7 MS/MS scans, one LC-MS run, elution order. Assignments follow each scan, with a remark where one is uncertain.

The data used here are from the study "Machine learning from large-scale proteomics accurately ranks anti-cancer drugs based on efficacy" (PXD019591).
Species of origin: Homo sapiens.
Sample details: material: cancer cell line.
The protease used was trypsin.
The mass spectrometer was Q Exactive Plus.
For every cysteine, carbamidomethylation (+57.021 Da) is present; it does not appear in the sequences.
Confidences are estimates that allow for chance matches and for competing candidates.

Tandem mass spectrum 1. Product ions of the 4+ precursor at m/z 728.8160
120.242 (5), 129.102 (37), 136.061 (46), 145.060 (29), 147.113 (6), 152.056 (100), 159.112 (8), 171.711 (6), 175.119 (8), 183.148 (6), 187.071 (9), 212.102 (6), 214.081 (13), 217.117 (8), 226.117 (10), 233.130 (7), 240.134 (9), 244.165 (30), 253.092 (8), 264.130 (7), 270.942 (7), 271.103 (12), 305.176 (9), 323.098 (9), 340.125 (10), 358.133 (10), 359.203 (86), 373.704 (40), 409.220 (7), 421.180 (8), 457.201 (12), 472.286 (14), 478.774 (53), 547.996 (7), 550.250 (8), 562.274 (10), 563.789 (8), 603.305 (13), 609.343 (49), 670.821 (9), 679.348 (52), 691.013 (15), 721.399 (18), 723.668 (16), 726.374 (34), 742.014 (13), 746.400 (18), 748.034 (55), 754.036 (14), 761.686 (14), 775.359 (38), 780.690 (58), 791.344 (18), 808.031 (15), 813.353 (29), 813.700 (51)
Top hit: SGSGSVGNGSSRYS[+79.9663]PSQNS[+79.9663]PIHHIPSR - 35%; else SGS[+79.9663]GSVGNGSSRYSPSQNS[+79.9663]PIHHIPSR - 15%; else SGSGSVGNGSS[+79.9663]RYSPSQNS[+79.9663]PIHHIPSR - 10%; else SGSGSVGNGS[+79.9663]SRYSPSQNS[+79.9663]PIHHIPSR - 10%
These differ only in where the modification sits.
Ion assignments (first sequence):
359.20: y3
478.77: y8++
609.34: y5
373.70: y6++
775.36: y13++
726.37: y13-H3PO4++
145.06: b2
813.35: y21+++
746.40: y6
472.29: y4
214.08: b3-H2O
271.10: b4-H2O
457.20: b6-H2O
358.13: b5-H2O
562.27: y9++
305.18: y5++
175.12: y1

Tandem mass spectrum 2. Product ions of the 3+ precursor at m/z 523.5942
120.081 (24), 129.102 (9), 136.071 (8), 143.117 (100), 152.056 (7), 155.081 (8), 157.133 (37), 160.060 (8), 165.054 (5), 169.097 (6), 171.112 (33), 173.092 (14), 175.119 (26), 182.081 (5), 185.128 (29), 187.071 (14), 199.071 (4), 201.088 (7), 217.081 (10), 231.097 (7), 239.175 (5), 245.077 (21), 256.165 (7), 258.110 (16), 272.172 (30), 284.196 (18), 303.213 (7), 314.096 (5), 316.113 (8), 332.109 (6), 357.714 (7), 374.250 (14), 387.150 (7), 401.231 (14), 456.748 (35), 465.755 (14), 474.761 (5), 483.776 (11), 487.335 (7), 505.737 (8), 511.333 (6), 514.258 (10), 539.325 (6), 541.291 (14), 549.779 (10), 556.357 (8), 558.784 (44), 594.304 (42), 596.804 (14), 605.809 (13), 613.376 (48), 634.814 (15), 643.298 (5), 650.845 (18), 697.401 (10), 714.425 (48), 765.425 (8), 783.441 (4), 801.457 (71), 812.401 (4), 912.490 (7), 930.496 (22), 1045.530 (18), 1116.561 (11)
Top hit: GILAADESTGS[+79.9663]IAKR - 99%
Ion assignments:
143.12: a2
801.46: y8-H3PO4
613.38: y6-H3PO4
714.43: y7-H3PO4
558.78: y11-H3PO4++
594.30: y12-H3PO4++
157.13: int LA-CO
171.11: b2
185.13: int LA
175.12: y1
930.50: y9-H3PO4
245.08: int DE
1045.53: y10-H3PO4
650.85: y13-H3PO4++
284.20: b3
258.11: int AAD
374.25: y3
401.23: y8-H3PO4++
187.07: int AD
465.76: y9-H3PO4++
1116.56: y11-H3PO4
217.08: int ES
556.36: y5-H3PO4
316.11: int ADE
505.74: y9-H2O++
387.15: int AADE
303.21: y2
256.17: int LAA
357.71: y7-H3PO4++
487.34: y4
332.11: int DES
314.10: int DES-H2O
643.30: y12++
199.07: int ES-H2O
812.40: y7

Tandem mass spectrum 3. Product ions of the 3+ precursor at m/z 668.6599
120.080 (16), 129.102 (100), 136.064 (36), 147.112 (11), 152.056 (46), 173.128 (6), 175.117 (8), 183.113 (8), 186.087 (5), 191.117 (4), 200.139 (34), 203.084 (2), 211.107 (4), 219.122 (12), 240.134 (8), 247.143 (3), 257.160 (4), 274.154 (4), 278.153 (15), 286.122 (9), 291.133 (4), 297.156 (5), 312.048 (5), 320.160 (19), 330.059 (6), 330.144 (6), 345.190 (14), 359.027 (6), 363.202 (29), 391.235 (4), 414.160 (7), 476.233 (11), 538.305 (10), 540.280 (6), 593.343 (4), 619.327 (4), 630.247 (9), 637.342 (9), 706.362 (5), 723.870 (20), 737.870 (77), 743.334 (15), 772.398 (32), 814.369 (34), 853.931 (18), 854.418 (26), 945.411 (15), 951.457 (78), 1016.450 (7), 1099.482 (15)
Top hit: AKYPS[+79.9663]LGQKPGGSDFLMK - 99%
Ion assignments:
129.10: y1-H2O
951.46: y9
200.14: b2
772.40: y15-H3PO4++
363.20: b3
723.87: y14-H3PO4++
853.93: y16-H3PO4++
120.08: Imm-F
278.15: y2
345.19: b3-H2O
476.23: y9++
147.11: y1
538.31: y4
183.11: b2-NH3
414.16: int PGGSD
540.28: y10++
391.24: y3

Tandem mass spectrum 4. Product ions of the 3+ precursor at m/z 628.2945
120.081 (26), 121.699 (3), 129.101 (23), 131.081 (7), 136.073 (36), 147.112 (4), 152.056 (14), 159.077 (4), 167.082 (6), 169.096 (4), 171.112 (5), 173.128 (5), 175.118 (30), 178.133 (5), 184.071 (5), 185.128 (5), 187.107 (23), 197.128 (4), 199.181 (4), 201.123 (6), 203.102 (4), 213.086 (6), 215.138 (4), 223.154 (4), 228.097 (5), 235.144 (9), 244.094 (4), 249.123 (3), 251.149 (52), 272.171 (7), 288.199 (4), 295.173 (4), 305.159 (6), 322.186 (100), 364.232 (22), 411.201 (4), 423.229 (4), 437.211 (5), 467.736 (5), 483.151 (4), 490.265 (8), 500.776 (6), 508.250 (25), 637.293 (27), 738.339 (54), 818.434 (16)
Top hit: LHLGTTQNS[+79.9663]LTEADFR - 70%; else LHLGTT[+79.9663]QNSLTEADFR - 15%; else LHLGT[+79.9663]TQNSLTEADFR - 10%
These differ only in where the modification sits.
Ion assignments (first sequence):
322.19: y2
738.34: y6
251.15: b2
175.12: y1
637.29: y5
120.08: Imm-F
508.25: y4
364.23: b3
131.08: int GT-CO
305.16: y2-NH3
437.21: y3
467.74: b9-H3PO4++
171.11: int LG
223.15: a2
159.08: int GT
203.10: int TT
197.13: int LT-H2O
215.14: int LT

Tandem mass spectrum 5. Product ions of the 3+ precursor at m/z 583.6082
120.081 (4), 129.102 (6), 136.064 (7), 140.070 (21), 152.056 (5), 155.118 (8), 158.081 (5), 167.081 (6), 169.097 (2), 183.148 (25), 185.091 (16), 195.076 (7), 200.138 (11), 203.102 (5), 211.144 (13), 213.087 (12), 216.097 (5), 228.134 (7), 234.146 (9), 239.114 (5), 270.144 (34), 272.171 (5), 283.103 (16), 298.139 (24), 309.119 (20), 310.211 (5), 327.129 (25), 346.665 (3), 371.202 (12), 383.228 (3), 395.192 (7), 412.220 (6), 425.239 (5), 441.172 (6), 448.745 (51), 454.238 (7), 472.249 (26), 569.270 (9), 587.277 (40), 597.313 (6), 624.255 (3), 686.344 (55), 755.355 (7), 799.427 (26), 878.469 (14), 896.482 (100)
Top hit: ETNLDS[+79.9663]LPLVDTHSK - 90%; else ET[+79.9663]NLDSLPLVDTHSK - 5%
These differ only in where the modification sits.
Ion assignments (first sequence):
896.48: y8
686.34: y6
448.75: y8++
587.28: y5
799.43: y7
472.25: y4
327.13: b3-H2O
183.15: int LP-CO
878.47: y8-H2O
211.14: int LP
371.20: y3
213.09: b2-H2O
200.14: int NL-CO
569.27: y5-H2O
234.15: y2
228.13: int NL
755.36: b7-H3PO4
454.24: y4-H2O
597.31: y11-H3PO4++
441.17: int DTHS
129.10: y1-H2O
239.11: int TH
203.10: a2
425.24: int PLVD
216.10: int TN
310.21: int PLV

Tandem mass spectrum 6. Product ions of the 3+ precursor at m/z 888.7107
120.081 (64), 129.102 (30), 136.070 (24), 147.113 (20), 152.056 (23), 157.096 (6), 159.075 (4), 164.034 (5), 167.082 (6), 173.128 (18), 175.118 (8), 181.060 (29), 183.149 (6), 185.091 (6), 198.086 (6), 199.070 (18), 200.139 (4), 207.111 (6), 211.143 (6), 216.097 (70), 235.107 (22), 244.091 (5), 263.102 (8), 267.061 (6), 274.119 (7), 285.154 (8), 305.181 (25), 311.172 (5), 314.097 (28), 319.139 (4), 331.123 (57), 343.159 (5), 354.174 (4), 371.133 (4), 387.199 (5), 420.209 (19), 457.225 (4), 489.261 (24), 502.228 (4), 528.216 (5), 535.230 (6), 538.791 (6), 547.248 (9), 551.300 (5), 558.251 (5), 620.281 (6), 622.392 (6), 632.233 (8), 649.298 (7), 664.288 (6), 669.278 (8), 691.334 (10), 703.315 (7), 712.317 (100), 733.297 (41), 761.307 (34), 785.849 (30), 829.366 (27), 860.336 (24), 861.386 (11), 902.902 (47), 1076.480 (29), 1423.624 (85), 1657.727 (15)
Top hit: SQDFGNLFSFPSYSQKS[+79.9663]EDDSAK - 98%
Ion assignments:
712.32: y13-H3PO4++
1423.62: y13-H3PO4
216.10: b2
120.08: Imm-F
331.12: b3
902.90: y16-H3PO4++
733.30: y7-H3PO4
761.31: y13++
129.10: y1-H2O
785.85: y14-H3PO4++
1076.48: y10-H3PO4
314.10: b3-NH3
829.37: y15-H3PO4++
305.18: y3
235.11: int FS
147.11: y1
420.21: y4
199.07: b2-NH3
1657.73: y15-H3PO4
861.39: y8-H3PO4
285.15: int GNL
632.23: b6-NH3
263.10: int DF
157.10: int PS-CO
664.29: y6
207.11: int FS-CO
535.23: y5
185.09: int PS
620.28: y11-H3PO4++
167.08: int PS-H2O
198.09: b2-H2O
244.09: int QD
200.14: y2-H2O
159.08: int SA
319.14: int FGN

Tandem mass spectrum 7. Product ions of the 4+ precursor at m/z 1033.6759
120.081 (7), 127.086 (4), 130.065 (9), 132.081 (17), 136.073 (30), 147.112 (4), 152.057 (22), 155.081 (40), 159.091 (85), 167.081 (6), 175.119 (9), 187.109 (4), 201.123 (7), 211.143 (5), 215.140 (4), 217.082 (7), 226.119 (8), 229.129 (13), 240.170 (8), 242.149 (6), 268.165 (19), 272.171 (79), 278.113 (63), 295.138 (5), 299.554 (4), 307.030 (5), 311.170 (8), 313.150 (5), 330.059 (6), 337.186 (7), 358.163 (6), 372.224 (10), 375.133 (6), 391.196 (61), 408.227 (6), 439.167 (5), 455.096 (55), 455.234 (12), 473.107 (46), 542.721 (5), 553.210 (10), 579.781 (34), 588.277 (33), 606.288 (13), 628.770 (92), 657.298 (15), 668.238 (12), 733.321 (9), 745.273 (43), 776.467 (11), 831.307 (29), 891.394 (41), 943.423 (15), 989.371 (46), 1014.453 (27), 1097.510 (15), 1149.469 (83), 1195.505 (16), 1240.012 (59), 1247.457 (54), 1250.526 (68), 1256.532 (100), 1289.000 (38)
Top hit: DTFEHDPSES[+79.9663]IDEFNKSSATSGDIWPGLSAYDNS[+79.9663]PR - 35%; else DTFEHDPS[+79.9663]ESIDEFNKSSATSGDIWPGLSAYDNS[+79.9663]PR - 30%; else DTFEHDPSESIDEFNKSS[+79.9663]ATSGDIWPGLSAYDNS[+79.9663]PR - 5%; else DTFEHDPSESIDEFNKS[+79.9663]SATSGDIWPGLSAYDNS[+79.9663]PR - 5%
These differ only in where the modification sits.
Ion assignments (first sequence):
1256.53: y11
628.77: y11++
159.09: Imm-W
272.17: y2
1240.01: b23-H3PO4++
989.37: y8
745.27: b6
891.39: y8-H3PO4
155.08: int PG
1289.00: b23++
579.78: y11-H3PO4++
136.07: Imm-Y
831.31: y6
268.17: int PGL
455.23: y4-H3PO4
668.24: y5
553.21: y4
733.32: y6-H3PO4
175.12: y1
217.08: b2
120.08: Imm-F
201.12: int LS
358.16: int IDE
542.72: y9-H2O++
439.17: y3
127.09: int PG-CO